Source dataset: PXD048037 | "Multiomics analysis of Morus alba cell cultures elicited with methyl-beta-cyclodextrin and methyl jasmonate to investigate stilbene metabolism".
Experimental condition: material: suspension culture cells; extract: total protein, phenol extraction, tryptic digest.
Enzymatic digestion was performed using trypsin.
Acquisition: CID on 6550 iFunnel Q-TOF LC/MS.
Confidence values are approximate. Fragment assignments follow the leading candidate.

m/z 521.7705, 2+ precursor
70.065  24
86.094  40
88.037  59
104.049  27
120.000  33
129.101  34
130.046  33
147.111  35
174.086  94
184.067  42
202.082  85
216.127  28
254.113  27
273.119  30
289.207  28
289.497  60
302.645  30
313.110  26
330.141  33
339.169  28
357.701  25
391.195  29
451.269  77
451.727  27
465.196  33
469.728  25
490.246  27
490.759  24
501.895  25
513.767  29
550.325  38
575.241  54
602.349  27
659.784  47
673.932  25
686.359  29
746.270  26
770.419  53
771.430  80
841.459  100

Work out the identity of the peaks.
y7 841.459, a2 174.086, b2 202.082, y3 451.269, b6-NH3 575.241, y6 770.419, immonium L/I 86.094, y4 550.325, b4 330.141, b3 273.119, int(AGYV) 391.195, b4-NH3 313.110

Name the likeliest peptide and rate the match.
NSAGYVYLR
Reliability: firm
Lower-ranked matches: none

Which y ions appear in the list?
y3, y4, y6 and y7.

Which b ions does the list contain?
b2, b3 and b4.